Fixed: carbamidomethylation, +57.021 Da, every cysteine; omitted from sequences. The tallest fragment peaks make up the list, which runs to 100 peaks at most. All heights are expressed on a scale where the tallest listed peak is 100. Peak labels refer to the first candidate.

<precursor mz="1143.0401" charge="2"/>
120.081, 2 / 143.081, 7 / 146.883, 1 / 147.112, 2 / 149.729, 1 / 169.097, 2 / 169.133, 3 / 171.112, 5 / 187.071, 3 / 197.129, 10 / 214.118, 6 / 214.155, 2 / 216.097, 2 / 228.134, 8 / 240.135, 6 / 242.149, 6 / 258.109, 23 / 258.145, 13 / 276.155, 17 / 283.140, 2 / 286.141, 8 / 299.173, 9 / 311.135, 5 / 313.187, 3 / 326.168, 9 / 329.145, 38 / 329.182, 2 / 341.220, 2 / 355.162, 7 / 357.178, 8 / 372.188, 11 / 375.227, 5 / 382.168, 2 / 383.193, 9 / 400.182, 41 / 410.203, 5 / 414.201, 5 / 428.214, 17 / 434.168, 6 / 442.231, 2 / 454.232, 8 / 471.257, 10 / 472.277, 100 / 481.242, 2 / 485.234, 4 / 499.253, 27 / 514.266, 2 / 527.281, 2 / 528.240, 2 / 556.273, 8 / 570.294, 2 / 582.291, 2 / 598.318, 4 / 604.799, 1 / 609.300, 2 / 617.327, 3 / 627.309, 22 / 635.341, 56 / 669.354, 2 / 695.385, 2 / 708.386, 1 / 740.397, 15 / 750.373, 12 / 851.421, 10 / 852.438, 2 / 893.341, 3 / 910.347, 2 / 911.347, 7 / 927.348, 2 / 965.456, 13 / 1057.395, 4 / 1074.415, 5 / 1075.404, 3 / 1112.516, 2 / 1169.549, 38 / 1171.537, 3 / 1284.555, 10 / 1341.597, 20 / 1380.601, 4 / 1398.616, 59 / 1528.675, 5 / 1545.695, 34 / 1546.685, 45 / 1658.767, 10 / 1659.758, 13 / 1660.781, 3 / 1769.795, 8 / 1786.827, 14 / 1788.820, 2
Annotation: y_1 147.112 | y_2 276.155 | y_3 375.227 | y_4 472.277 | y_5 635.341 | y_6 750.373 | y_7 851.421 | y_8 965.456 | y_9 1112.516 | y_10 1169.549 | y_11 1284.555 | y_12 1341.597 | y_13 1398.616 | y_14 1545.695 | y_15 1658.767 | y_16 1786.827 | b_2 143.081 | b_3 214.118 | b_4 329.145 | b_5 400.182 | b_6 499.253 | b_7 627.309 | b_8 740.397 | y_2-H2O 258.145 | y_5-H2O 617.327 | y_13-H2O 1380.601 | y_14-NH3 1528.675 | y_16-NH3 1769.795 | b_4-H2O 311.135 | b_5-H2O 382.168 | b_6-H2O 481.242 | b_7-H2O 609.300 | a_5 372.188 | a_6 471.257 | int PV-CO 169.133 | int AV 171.112 | int AD 187.071 | int PV 197.129 | int QI-CO 214.155 | int NT 216.097 | int VQ 228.134 | int QI 242.149 | int AAD 258.109 | int DAV 286.141 | int AVQ 299.173 | int PVE 326.168 | int VQI 341.220 | int ADAV 357.178 | int DAVQ 414.201 | int N[Deamidated]GFN 434.168 | Imm-F 120.081 | y_15 M+1 1659.758
Assignment: AAADAVQIFGGN[Deamidated]GFNTDYPVEK
ID confidence: 0.99
Competing matches: -
PTMs: deamidation on N12 | Explained intensity: 81% | Cleavages seen: 20 of 21 | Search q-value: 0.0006 | From protein: Medium-chain specific acyl-CoA dehydrogenase, mitochondrial (LOC113507884, A0A7E5X1R8) | Residues: 368-389 | Observed mass: 2284.066 Da

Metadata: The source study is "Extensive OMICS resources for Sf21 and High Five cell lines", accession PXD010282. Species listed for the study: Spodoptera frugiperda and Trichoplusia ni. Recorded for this sample: strain: High Five; material: cells; extract: tryptic peptides, high pH reversed-phase prefractionated; method: MaxQuant Andromeda peak list, HCD FTMS. The digest was prepared with trypsin. Where isotope peaks gave a fragment's charge, it was converted to its singly charged m/z.